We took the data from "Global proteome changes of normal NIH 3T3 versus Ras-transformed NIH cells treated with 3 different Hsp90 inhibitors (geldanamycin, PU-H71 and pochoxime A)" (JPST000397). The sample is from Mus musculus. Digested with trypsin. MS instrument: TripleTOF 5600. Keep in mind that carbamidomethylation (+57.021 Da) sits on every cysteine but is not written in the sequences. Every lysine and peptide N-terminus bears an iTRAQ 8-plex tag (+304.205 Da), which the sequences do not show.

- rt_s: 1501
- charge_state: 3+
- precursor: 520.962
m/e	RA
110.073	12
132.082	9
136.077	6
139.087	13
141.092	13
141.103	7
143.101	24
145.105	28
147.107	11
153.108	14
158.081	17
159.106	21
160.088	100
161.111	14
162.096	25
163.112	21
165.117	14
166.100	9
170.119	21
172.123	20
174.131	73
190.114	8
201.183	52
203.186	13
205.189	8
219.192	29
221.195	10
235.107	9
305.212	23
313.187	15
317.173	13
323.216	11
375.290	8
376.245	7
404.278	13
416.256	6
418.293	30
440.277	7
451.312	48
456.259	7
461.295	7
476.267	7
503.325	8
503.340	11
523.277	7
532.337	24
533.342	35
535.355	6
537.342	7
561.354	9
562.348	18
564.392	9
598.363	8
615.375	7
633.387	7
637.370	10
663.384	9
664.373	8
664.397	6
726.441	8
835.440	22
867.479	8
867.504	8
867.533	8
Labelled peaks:
* 305.21 = cleaved tag
* 418.29 = b1
* 451.31 = y1
* 532.34 = b2
* 562.35 = y2-NH3
* 615.38 = b3-H2O
* 633.39 = b3
* 726.44 = y3
* 835.44 = b5
Shortlist:
1. LNTSDFQK | 98%
PTMs: only the fixed ones; Chemical formula: C55[13C]14H113N17[15N]2O21; Theoretical neutral mass: 1559.8769 Da; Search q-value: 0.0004; Protein match: Proline-rich AKT1 substrate 1 (Akt1s1, Q9D1F4); Protein's organism: Mus musculus; Measured neutral mass: 1559.864 Da